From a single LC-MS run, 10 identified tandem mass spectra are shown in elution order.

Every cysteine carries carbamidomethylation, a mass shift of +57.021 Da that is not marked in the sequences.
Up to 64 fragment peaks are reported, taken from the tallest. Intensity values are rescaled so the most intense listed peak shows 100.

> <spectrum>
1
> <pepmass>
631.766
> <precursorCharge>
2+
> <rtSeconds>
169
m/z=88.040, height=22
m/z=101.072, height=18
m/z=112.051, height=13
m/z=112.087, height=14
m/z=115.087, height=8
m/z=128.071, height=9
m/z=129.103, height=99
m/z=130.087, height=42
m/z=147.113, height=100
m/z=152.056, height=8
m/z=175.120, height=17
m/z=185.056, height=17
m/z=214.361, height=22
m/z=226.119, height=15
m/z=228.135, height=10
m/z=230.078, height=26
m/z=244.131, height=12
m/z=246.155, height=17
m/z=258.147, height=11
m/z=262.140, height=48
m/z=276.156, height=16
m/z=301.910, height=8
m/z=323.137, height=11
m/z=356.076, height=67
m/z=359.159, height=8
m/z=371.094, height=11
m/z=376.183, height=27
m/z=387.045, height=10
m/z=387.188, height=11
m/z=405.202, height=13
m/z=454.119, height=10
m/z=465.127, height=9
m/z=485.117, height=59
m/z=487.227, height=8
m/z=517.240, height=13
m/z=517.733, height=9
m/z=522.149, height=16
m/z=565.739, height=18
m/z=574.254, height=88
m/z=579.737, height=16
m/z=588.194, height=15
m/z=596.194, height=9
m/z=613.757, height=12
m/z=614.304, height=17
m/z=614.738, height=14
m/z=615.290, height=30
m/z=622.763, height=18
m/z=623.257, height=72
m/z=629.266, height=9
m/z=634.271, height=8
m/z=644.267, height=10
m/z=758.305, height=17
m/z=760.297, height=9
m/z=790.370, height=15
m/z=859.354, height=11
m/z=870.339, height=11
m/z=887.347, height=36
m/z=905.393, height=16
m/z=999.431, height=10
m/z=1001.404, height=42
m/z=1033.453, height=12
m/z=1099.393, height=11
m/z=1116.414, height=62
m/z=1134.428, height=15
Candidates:
* DNQDREENDK (very strong)
Modified residues: none
Calculated monoisotopic mass: 1261.5171 Da
Bonds covered: 9 of 9
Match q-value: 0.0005
Identified fragments: 88.040 (a(1)) | 101.072 (immonium Q) | 112.087 (immonium R-NH3) | 129.103 (y(1)-H2O) | 130.087 (y(1)-NH3) | 147.113 (y(1)) | 230.078 (b(2)) | 244.131 (y(2)-H2O) | 262.140 (y(2)) | 359.159 (y(3)-NH3) | 376.183 (y(3)) | 517.240 (y(8)++) | 565.739 (y(9)-NH3++) | 574.254 (y(9)++) | 622.763 (p-H2O++) | 623.257 (p-NH3++) | 629.266 (b(5)) | 634.271 (y(5)) | 758.305 (b(6)) | 790.370 (y(6)) | 859.354 (a(7)) | 887.347 (b(7)) | 905.393 (y(7)) | 1001.404 (b(8)) | 1033.453 (y(8)) | 1099.393 (b(9)-NH3) | 1116.414 (b(9))

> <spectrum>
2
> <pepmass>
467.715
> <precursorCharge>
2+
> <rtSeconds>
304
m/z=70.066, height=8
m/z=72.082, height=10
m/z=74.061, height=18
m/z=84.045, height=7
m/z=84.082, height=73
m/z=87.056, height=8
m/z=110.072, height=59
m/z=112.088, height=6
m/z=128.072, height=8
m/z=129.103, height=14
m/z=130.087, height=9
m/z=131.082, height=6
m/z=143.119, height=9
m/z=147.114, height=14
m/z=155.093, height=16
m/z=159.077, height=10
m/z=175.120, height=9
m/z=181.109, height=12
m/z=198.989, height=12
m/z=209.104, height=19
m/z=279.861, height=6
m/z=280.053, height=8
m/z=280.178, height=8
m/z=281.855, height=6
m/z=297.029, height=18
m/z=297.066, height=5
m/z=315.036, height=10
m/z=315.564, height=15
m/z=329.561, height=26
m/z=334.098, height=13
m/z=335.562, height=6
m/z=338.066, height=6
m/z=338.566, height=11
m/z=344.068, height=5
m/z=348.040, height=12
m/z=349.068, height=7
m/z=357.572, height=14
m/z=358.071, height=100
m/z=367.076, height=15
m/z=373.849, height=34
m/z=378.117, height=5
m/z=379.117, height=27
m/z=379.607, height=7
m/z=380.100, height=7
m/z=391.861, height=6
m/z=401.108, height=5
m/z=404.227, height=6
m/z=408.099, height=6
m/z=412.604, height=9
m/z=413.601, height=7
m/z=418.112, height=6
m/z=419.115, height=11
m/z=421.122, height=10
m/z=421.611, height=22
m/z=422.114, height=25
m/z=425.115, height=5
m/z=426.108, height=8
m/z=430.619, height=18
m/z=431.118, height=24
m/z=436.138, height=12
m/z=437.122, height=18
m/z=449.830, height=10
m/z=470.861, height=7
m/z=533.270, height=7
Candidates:
* TGNEEQTR (strong)
Modified residues: none
Calculated monoisotopic mass: 933.4152 Da
Bonds covered: 4 of 7
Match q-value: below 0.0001
Identified fragments: 74.061 (a(1)) | 84.045 (immonium E-H2O) | 87.056 (immonium N) | 112.088 (immonium R-NH3) | 131.082 (a(2)) | 159.077 (b(2)) | 175.120 (y(1)) | 404.227 (y(3)) | 533.270 (y(4))

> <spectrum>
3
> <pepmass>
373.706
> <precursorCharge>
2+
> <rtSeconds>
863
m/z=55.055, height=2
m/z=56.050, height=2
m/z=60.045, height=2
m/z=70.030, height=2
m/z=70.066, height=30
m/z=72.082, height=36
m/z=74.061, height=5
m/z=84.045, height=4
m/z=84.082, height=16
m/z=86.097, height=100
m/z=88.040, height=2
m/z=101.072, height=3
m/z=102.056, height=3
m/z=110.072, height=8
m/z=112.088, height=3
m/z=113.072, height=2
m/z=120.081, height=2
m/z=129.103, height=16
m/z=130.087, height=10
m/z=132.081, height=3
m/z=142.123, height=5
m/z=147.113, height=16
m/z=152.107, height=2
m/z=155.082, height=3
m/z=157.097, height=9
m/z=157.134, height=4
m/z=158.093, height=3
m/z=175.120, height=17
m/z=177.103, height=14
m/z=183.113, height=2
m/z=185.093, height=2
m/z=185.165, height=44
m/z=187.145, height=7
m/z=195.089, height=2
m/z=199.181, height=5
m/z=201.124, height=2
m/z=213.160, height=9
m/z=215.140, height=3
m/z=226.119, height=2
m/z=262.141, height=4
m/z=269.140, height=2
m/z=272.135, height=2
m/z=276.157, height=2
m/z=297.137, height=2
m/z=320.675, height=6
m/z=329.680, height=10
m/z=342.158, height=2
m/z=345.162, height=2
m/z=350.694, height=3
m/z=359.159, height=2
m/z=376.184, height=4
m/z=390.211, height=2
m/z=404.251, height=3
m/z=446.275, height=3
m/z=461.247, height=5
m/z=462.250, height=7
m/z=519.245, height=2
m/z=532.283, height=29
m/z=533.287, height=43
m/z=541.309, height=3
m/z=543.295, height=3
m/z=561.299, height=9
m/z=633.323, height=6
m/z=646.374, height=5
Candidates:
* LTGVNDK (very strong)
Modified residues: none
Calculated monoisotopic mass: 745.3970 Da
Bonds covered: 5 of 6
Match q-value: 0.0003
Identified fragments: 72.082 (immonium V) | 74.061 (immonium T) | 84.082 (immonium K-NH3) | 86.097 (immonium L/I) | 88.040 (immonium D) | 129.103 (y(1)-H2O) | 130.087 (y(1)-NH3) | 147.113 (y(1)) | 187.145 (a(2)) | 215.140 (b(2)) | 262.141 (y(2)) | 359.159 (y(3)-NH3) | 376.184 (y(3)) | 633.323 (y(6))

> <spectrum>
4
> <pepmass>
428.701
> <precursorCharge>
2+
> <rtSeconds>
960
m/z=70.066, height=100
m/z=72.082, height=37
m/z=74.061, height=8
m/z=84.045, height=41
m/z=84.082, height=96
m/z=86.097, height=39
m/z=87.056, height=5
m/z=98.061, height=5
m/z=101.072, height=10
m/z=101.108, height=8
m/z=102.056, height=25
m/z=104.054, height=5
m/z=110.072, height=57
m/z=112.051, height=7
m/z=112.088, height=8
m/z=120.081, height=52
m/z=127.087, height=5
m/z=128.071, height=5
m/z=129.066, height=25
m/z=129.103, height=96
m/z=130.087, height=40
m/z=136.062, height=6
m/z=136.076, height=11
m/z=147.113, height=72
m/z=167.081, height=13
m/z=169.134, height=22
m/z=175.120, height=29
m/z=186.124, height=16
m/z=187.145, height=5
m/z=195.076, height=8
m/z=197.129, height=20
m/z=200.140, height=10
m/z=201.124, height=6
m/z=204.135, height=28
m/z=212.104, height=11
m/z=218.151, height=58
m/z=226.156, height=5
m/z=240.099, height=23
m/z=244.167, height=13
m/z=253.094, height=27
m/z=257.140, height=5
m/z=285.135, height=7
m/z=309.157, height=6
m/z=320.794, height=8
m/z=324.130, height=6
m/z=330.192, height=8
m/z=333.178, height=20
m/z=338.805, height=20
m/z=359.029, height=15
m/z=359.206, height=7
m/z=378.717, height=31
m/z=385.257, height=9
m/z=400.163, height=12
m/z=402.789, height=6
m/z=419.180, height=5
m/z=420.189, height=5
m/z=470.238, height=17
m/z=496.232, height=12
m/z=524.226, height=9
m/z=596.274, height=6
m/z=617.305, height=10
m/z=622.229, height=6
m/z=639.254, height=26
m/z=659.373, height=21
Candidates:
* [-17.0265]-QQFHDAK (very strong)
Modified residues: cyclisation to pyroglutamate on the N-terminus
Calculated monoisotopic mass: 855.3875 Da
Bonds covered: 5 of 6
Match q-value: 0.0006
Identified fragments: 84.045 (a(1)) | 84.082 (immonium K-NH3) | 101.072 (immonium Q) | 101.108 (immonium K) | 110.072 (immonium H) | 120.081 (immonium F) | 129.103 (y(1)-H2O) | 130.087 (y(1)-NH3) | 147.113 (y(1)) | 200.140 (y(2)-H2O) | 201.124 (y(2)-NH3) | 212.104 (a(2)) | 218.151 (y(2)) | 240.099 (b(2)) | 309.157 (y(5)++) | 324.130 (internal HDA) | 333.178 (y(3)) | 400.163 (internal FHD) | 420.189 (p-NH3++) | 470.238 (y(4)) | 496.232 (a(4)) | 524.226 (b(4)) | 617.305 (y(5)) | 622.229 (b(5)-NH3) | 639.254 (b(5))

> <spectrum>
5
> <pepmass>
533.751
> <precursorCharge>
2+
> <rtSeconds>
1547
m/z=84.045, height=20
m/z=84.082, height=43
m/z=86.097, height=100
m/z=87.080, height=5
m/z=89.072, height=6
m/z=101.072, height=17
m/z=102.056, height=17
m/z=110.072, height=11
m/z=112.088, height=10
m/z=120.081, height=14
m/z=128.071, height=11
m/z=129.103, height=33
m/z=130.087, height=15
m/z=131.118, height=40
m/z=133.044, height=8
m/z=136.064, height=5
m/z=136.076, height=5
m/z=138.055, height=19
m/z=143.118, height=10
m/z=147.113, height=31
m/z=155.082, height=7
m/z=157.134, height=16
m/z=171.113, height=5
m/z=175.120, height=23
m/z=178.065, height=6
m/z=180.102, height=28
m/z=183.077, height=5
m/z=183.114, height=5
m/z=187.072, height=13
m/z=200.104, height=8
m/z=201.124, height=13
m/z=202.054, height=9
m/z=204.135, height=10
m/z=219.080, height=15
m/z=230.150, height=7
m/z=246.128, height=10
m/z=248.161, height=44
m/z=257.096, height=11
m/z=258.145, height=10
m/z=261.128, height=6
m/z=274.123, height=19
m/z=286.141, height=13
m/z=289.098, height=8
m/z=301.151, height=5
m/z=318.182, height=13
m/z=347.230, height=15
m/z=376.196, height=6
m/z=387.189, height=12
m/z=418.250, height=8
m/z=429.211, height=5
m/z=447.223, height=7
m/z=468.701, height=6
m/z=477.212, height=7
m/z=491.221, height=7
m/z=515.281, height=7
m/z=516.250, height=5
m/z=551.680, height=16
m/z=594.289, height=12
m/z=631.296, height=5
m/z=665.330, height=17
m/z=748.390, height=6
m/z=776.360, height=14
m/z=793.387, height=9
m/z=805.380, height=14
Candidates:
* LCQAFENGK (very strong)
Modified residues: only the fixed ones
Calculated monoisotopic mass: 1065.4913 Da
Bonds covered: 8 of 8
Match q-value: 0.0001
Identified fragments: 84.045 (immonium E-H2O) | 84.082 (immonium K-NH3) | 86.097 (immonium L/I) | 101.072 (immonium Q) | 102.056 (immonium E) | 120.081 (immonium F) | 129.103 (y(1)-H2O) | 130.087 (y(1)-NH3) | 133.044 (immonium C(cam)) | 147.113 (y(1)) | 204.135 (y(2)) | 246.128 (a(2)) | 274.123 (b(2)) | 301.151 (y(3)-NH3) | 318.182 (y(3)) | 429.211 (y(4)-H2O) | 447.223 (y(4)) | 468.701 (y(8)-NH3++) | 477.212 (y(8)++) | 594.289 (y(5)) | 665.330 (y(6)) | 776.360 (y(7)-NH3) | 793.387 (y(7))

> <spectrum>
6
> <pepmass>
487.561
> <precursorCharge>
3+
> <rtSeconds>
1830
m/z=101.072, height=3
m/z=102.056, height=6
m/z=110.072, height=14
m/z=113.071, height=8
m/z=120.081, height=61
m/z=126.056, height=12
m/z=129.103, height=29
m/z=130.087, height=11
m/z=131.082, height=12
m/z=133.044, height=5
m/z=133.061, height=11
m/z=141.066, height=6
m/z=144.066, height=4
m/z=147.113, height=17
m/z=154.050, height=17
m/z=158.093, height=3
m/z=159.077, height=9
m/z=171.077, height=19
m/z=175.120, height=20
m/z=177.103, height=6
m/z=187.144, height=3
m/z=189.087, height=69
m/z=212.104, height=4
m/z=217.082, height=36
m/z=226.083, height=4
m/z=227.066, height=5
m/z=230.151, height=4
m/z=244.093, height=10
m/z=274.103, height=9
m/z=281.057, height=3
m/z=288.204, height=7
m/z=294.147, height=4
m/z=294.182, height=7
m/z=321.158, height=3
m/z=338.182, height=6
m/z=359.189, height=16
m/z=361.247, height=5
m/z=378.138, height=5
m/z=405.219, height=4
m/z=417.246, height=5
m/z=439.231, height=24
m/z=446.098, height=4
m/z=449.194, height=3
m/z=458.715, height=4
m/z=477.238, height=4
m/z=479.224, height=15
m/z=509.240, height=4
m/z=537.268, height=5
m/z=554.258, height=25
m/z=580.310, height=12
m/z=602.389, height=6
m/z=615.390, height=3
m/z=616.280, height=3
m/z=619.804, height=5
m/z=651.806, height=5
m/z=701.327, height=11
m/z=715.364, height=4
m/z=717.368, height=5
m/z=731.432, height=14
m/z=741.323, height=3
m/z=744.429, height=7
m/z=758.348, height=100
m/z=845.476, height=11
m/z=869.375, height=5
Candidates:
* GTADVTHDLQEM[+15.9949]K (strong)
Modified residues: oxidation on M12
Calculated monoisotopic mass: 1459.6613 Da
Bonds covered: 6 of 12
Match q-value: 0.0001
Identified fragments: 101.072 (immonium Q) | 102.056 (immonium E) | 110.072 (immonium H) | 129.103 (y(1)-H2O) | 130.087 (y(1)-NH3) | 131.082 (a(2)) | 141.066 (b(2)-H2O) | 147.113 (y(1)) | 159.077 (b(2)) | 212.104 (b(3)-H2O) | 230.151 (y(2)-CH4SO) | 294.147 (y(2)) | 458.715 (y(7)++) | 477.238 (y(8)-CH4SO++) | 509.240 (y(8)++) | 616.280 (y(10)++) | 619.804 (y(11)-CH4SO++) | 651.806 (y(11)++) | 715.364 (y(6)-CH4SO)
Probably mixed in: SEGFDTYR, charge 2, m/z 487.71; its peaks: 175.120 (y(1)) | 217.082 (b(2)) | 274.103 (b(3)) | 338.182 (y(2)) | 439.231 (y(3)) | 554.258 (y(4)) | 701.327 (y(5)) | 758.348 (y(6))

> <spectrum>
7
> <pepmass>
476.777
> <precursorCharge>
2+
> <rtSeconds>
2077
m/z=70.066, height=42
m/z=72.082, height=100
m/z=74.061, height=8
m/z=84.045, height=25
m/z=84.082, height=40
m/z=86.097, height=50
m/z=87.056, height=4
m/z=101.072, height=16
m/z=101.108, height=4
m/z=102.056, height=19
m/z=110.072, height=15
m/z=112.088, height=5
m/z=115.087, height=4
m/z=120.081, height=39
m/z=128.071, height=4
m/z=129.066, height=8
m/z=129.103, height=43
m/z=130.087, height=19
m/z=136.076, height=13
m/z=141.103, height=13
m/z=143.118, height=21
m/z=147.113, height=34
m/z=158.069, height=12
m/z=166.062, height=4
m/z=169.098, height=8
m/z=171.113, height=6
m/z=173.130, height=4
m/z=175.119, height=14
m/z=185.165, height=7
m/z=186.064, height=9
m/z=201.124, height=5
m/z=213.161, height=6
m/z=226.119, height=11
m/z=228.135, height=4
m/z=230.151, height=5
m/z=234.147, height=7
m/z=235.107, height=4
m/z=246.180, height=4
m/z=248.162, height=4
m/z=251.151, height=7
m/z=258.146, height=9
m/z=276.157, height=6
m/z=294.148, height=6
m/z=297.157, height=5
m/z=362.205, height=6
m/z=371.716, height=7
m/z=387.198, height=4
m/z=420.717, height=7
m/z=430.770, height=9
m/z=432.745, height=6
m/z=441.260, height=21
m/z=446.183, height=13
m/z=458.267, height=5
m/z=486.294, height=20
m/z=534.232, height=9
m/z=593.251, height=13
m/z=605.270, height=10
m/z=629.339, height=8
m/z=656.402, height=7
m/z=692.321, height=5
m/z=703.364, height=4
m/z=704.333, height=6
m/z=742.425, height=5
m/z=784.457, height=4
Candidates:
* APQAVPLEK (very strong)
Modified residues: none
Calculated monoisotopic mass: 951.5389 Da
Bonds covered: 6 of 8
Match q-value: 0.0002
Identified fragments: 70.066 (immonium P) | 72.082 (immonium V) | 84.045 (immonium E-H2O) | 84.082 (immonium K-NH3) | 86.097 (immonium L/I) | 101.072 (immonium Q) | 101.108 (immonium K) | 102.056 (immonium E) | 129.103 (y(1)-H2O) | 130.087 (y(1)-NH3) | 141.103 (a(2)) | 143.118 (internal AV-CO) | 147.113 (y(1)) | 169.098 (b(2)) | 171.113 (internal AV) | 226.119 (internal PQ) | 258.146 (y(2)-H2O) | 276.157 (y(2)) | 297.157 (b(3)) | 432.745 (y(8)-NH3++) | 441.260 (y(8)++) | 486.294 (y(4)) | 656.402 (y(6)) | 784.457 (y(7))

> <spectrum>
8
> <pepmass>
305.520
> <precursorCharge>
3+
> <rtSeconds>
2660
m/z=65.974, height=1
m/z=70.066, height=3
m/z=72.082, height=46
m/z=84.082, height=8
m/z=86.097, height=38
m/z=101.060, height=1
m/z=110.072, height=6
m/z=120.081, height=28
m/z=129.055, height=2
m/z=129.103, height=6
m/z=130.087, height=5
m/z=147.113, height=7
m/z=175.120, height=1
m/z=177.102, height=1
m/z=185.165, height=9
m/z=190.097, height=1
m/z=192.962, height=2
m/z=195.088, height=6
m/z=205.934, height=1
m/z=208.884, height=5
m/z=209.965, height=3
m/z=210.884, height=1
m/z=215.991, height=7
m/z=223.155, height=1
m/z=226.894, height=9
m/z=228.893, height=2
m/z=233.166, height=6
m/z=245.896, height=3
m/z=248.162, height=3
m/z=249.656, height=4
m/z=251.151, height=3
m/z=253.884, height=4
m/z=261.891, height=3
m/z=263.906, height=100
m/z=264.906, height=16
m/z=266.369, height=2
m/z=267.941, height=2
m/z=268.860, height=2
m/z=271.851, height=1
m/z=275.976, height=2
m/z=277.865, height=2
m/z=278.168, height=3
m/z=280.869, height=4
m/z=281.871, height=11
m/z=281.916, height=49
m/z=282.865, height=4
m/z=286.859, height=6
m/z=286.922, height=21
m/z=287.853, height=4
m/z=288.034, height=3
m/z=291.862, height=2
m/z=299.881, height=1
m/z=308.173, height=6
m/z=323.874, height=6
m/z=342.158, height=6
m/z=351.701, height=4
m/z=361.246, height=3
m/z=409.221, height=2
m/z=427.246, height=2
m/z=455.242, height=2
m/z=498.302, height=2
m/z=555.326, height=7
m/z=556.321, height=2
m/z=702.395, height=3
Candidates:
* VLFGHLTK (very strong)
Modified residues: none
Calculated monoisotopic mass: 913.5385 Da
Bonds covered: 6 of 7
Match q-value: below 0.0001
Identified fragments: 72.082 (immonium V) | 84.082 (immonium K-NH3) | 86.097 (immonium L/I) | 110.072 (immonium H) | 120.081 (immonium F) | 129.103 (y(1)-H2O) | 130.087 (y(1)-NH3) | 147.113 (y(1)) | 185.165 (a(2)) | 248.162 (y(2)) | 249.656 (y(4)++) | 278.168 (y(5)++) | 308.173 (internal GHL) | 342.158 (internal FGH) | 351.701 (y(6)++) | 361.246 (y(3)) | 409.221 (internal GHLT) | 455.242 (internal LFGH) | 498.302 (y(4)) | 555.326 (y(5)) | 702.395 (y(6))

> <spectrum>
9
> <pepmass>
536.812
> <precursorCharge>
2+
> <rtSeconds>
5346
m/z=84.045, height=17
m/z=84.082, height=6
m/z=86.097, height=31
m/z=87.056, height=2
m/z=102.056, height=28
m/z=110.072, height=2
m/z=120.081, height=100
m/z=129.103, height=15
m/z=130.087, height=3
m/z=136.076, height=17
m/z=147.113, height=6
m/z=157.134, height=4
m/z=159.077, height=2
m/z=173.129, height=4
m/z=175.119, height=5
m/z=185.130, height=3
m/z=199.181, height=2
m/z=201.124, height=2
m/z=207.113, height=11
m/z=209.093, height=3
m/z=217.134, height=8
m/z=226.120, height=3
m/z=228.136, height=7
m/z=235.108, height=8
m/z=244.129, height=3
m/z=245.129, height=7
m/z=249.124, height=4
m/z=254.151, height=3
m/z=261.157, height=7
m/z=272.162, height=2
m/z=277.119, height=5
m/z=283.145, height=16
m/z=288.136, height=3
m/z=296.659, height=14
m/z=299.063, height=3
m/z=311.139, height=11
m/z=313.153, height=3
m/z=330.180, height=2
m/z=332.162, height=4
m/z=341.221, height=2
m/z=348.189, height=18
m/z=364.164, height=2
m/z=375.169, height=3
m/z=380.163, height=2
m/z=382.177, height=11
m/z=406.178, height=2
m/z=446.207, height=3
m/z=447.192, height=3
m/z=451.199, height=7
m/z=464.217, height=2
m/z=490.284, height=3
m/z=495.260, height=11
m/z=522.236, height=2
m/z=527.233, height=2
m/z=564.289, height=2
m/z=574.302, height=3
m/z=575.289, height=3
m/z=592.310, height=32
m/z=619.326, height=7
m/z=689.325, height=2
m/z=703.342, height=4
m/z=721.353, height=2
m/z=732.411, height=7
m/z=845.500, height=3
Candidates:
* GGILIELAMR (strong)
Modified residues: none
Calculated monoisotopic mass: 1071.6111 Da
Bonds covered: 5 of 9
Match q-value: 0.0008
Identified fragments: 84.045 (immonium E-H2O) | 86.097 (immonium L/I) | 87.056 (a(2)) | 102.056 (immonium E) | 175.119 (y(1)) | 228.136 (b(3)) | 341.221 (b(4)) | 490.284 (y(4)) | 619.326 (y(5)) | 732.411 (y(6)) | 845.500 (y(7))

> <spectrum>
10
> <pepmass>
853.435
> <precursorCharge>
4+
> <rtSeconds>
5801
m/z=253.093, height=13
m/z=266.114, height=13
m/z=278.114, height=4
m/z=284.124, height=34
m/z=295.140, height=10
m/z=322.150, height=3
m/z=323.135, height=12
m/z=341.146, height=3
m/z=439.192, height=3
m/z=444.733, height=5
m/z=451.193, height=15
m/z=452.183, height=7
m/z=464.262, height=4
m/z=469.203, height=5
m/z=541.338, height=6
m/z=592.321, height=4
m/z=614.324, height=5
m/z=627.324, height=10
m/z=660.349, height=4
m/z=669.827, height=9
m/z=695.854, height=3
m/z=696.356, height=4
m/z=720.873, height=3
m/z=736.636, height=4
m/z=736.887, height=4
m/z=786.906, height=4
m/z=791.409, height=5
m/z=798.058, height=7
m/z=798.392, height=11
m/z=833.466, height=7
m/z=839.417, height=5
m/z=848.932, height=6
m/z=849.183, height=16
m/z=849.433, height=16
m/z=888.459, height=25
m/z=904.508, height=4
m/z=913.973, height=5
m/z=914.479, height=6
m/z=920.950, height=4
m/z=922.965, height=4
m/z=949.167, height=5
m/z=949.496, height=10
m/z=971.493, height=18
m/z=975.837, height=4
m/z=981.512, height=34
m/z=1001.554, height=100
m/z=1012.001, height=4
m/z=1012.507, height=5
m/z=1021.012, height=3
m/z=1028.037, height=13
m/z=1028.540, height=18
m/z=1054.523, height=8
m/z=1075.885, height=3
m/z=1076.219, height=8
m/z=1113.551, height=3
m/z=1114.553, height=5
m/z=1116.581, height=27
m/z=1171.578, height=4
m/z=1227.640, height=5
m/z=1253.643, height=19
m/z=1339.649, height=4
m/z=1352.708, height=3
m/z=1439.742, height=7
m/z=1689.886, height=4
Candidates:
* QGPGEPPPRPDLDPELYLSVHDPAGALQAAFR (strong)
Modified residues: none
Calculated monoisotopic mass: 3409.7055 Da
Bonds covered: 13 of 31
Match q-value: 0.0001
Identified fragments: 253.093 (internal HD) | 266.114 (b(3)-NH3) | 284.124 (internal PGE) | 322.150 (b(4)-H2O) | 323.135 (b(4)-NH3) | 341.146 (internal GPGE) | 439.192 (internal SVHD) | 451.193 (b(5)-H2O) | 452.183 (b(5)-NH3) | 464.262 (y(4)) | 469.203 (b(5)) | 592.321 (y(5)) | 627.324 (y(12)++) | 660.349 (internal PPPRPD) | 669.827 (b(13)-H2O++) | 833.466 (y(8)) | 839.417 (b(16)-H2O++) | 848.932 (p-H2O++++) | 849.183 (p-NH3++++) | 849.433 (p-NH3++++ isotope) | 904.508 (y(9)) | 920.950 (b(17)-H2O++) | 949.167 (y(26)+++) | 949.496 (y(26)+++ isotope) | 981.512 (y(27)+++) | 1001.554 (y(10)) | 1021.012 (b(19)-H2O++) | 1028.037 (y(19)++) | 1028.540 (y(19)++ isotope) | 1075.885 (y(30)+++) | 1076.219 (y(30)+++ isotope) | 1116.581 (y(11)) | 1253.643 (y(12)) | 1352.708 (y(13)) | 1439.742 (y(14))

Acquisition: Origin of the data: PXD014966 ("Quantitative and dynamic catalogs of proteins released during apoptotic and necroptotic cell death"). This sample is of Homo sapiens origin. The study maps proteins released by human myeloid cells undergoing TNF-induced apoptosis or necroptosis using label-free proteomics in time-course experiments. These runs are total proteomes of cells treated with vehicle, a caspase inhibitor, or TNF plus a SMAC mimetic for 1 to 7 hours. Experimental condition: time: 7 h; method: label-free. Digestion was done with trypsin. Peptide fragmentation: HCD.